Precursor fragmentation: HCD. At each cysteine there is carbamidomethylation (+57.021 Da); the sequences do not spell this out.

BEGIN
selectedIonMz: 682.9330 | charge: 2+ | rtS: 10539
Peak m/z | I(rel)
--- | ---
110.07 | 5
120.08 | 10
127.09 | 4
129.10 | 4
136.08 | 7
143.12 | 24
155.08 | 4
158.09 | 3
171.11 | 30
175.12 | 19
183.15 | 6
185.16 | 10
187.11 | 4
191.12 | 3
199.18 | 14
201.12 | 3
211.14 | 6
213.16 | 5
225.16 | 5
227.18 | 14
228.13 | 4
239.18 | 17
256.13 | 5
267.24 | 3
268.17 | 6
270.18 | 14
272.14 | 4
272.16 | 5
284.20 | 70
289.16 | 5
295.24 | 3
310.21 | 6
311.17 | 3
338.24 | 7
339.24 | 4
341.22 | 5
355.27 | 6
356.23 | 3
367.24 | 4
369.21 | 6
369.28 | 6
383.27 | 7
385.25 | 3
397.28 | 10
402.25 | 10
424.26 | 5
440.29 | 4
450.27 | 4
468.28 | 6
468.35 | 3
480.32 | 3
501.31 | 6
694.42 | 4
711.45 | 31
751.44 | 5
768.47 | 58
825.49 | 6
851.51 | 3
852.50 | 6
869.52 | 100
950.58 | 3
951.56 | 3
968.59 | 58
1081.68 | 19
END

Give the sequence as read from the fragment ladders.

A precursor at m/z 682.9330 with charge 2+ means a neutral mass of 1363.851 Da.

y ladder (C-terminus first), start = water + proton (19.018):
y1 175.12: +156.10 = R
y2 289.16: +114.04 = N
y3 402.25: +113.09 = L/I
y4 501.31: +99.06 = V
y6 711.45: +210.14 = a gap, perhaps L/I + P
y7 768.47: +57.02 = G
y8 869.52: +101.05 = T
y9 968.59: +99.07 = V
y10 1081.68: +113.09 = L/I
Taking the last y ion from MH+ leaves 283.18 = a gap of unknown composition

Reading from the N-terminal end, the b series starts at a proton (1.007):
b2 171.11: +170.10 = a gap, perhaps A + V, or G + L/I
b3 284.20: +113.09 = L/I
b4 397.28: +113.08 = L/I

Combined: <170.10>LLVTG<210.14>VLNR. These steps give only the mass of each gap. Each L may be isoleucine.

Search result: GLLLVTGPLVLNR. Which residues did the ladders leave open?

The gap of 170.10 is GL, calculated 170.106.
The gap of 210.14 is PL, calculated 210.137.
Peptide mass: 1363.855 Da (calculated).

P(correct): 99%
Fragment annotation: 175.12: y1; 289.16: y2; 402.25: y3; 501.31: y4; 711.45: y6; 356.23: y6 2+; 768.47: y7; 869.52: y8; 968.59: y9; 1081.68: y10; 171.11: b2; 284.20: b3; 397.28: b4; 158.09: y1-NH3; 272.14: y2-NH3; 694.42: y6-NH3; 751.44: y7-NH3; 851.51: y8-H2O; 852.50: y8-NH3; 950.58: y9-H2O; 951.56: y9-NH3; 143.12: a2; 369.28: a4; 127.09: int GP-CO; 155.08: int GP; 183.15: int PL-CO; 185.16: int LV-CO; 199.18: int LL-CO; 201.12: int VT; 211.14: int PL; 213.16: int LV; 227.18: int LL; 228.13: int LN; 256.13: int TGP; 268.17: int GPL; 310.21: int PLV; 367.24: int GPLV; 369.21: int TGPL; 440.29: int LVLN